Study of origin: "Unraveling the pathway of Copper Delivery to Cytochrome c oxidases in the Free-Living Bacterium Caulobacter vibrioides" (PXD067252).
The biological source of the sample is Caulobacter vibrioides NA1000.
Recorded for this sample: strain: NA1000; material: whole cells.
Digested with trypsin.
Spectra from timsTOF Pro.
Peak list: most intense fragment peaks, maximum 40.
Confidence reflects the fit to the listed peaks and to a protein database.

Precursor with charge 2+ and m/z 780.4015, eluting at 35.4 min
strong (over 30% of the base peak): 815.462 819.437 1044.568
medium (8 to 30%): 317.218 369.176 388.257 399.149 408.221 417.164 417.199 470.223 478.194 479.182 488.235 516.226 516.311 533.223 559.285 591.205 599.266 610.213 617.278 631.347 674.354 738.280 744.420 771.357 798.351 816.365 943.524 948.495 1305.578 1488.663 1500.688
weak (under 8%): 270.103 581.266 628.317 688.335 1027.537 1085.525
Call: EASEVTQALDQAGIK (confident)
PTMs: none; Formula: C65H110N18O26; Precursor error: +2.9 ppm; Backbone bonds with an ion: 9 of 14; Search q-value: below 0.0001; Protein: Flagellar M-ring protein (fliF, Q04954); Position in protein: 35-49; Organism: Caulobacter vibrioides; Residues whose order the peaks leave open: E1-E4, G13-K15
Marked peaks: y3 (317.218), y4 (388.257), y5 (516.311), y6 (631.347), y7 (744.420), y8 (815.462), y9 (943.524), y10 (1044.568), b4 (417.164), b5 (516.226), b6 (617.278), b8 (816.365), y10-NH3 (1027.537), b4-H2O (399.149), b6-H2O (599.266), b8-H2O (798.351), a5 (488.235), internal SEVT (417.199)